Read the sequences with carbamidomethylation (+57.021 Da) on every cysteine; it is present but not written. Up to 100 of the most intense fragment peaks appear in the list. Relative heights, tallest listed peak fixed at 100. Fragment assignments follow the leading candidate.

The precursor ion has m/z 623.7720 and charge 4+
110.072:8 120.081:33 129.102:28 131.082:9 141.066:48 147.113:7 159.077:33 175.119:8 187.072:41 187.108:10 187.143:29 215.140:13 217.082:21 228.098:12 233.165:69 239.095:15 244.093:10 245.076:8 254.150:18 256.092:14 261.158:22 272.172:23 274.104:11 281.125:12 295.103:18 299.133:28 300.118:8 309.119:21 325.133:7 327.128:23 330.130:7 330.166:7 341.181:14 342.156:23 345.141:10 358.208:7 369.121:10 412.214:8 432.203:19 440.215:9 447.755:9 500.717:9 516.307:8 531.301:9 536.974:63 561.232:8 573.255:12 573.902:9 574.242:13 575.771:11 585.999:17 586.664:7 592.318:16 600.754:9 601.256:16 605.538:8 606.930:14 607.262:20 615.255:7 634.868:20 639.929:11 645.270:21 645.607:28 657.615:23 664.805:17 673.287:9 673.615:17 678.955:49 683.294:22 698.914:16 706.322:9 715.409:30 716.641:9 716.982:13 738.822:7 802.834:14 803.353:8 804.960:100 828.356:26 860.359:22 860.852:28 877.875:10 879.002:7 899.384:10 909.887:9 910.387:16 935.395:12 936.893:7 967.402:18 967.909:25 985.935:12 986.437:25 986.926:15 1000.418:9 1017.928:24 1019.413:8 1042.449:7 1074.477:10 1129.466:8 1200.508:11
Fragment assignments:
y17^3: 678.955
b2: 187.072
a2: 159.077
y16^3 13C: 645.607
y14-CH4SO^2: 828.356
y17-CH4SO^2 13C: 986.437
y16^2 13C: 967.909
y17^2: 1017.928
b4-H2O: 327.128
y5^2: 342.156
y2: 272.172
y14^2: 860.359
y5: 683.294
y16^3: 645.270
y15^3 13C: 607.262
y3: 432.203
y16^2: 967.402
y11^2: 664.805
y15^2 13C: 910.387
y13^2: 802.834
y15^3: 606.930
int DGT-H2O: 256.092
y18^3 13C: 716.982
y14^3 13C: 574.242
y17-CH4SO^2: 985.935
int DGT: 274.104
y10: 1200.508
y7: 899.384
b3: 244.093
b4: 345.141
y18^2: 1074.477
y8: 1000.418
b5-H2O: 440.215
y8^2: 500.717
y14^3: 573.902
y18^3: 716.641
y15^2: 909.887
y10^2: 600.754
y1: 175.119
y9: 1129.466
imm(H): 110.072
int ITD: 330.166
int DVD: 330.130
Leading candidate: ADGTITDVDEM(ox)KAETTDNHCPR - 0.99
Calculated monoisotopic mass: 2491.0591 Da; Mass error: -0.1 ppm; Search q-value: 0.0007; Source protein: DUF192 domain-containing protein (C7S16_2668, A0AAW9D2W7); Location: 116-137; Species: Burkholderia thailandensis; Residues whose order the peaks leave open: A1-D2, E10-M11, T16-D17, N18-H19

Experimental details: Species in the dataset: Homo sapiens and Burkholderia thailandensis. Conditions of this sample: extract: total lysate (input); fraction: gel band 9. Digestion was done with trypsin. Analysis was carried out on Q Exactive.